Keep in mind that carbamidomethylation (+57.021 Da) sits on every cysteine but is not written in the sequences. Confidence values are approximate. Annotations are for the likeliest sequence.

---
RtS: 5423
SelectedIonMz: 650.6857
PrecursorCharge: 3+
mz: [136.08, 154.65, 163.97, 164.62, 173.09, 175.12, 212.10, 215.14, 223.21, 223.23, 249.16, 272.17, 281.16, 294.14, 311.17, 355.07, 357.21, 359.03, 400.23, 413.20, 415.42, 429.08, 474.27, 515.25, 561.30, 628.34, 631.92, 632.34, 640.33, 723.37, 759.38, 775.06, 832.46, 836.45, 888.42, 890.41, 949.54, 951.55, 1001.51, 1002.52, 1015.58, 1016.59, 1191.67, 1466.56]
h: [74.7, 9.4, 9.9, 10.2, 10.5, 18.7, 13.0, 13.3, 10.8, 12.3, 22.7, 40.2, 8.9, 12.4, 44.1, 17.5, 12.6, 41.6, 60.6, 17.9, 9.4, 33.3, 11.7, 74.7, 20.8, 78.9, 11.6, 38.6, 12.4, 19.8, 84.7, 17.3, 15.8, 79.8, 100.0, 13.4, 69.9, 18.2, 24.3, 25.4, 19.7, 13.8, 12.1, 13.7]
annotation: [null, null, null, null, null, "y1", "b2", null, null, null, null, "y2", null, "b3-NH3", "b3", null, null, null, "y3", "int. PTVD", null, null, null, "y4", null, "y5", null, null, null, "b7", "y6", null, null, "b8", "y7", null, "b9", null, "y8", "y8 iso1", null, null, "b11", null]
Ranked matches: {"NPVPTVDLIIEMIDQPR": 0.99}
Modifications: none | Elemental formula: C86H144N22O27S | Explained intensity: 61% | Cleavages seen: 12 of 16 | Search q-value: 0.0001 | Protein match: Slr0920 protein (slr0920, Q55381) | Protein positions: 5-21 | Protein's organism: Synechocystis sp. | Neutral mass: 1949.035 Da | Order not fixed by the main ion series: N1-P2, P4-D7

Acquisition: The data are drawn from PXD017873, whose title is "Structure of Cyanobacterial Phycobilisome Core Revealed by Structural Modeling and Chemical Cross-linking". The sample analysed here came from Synechocystis sp. PCC 6803 substr. GT-S. Conditions of this sample: treatment: BS3 chemical cross-linking. Peptides were generated by digestion with trypsin. The mass spectrometer was Q Exactive HF.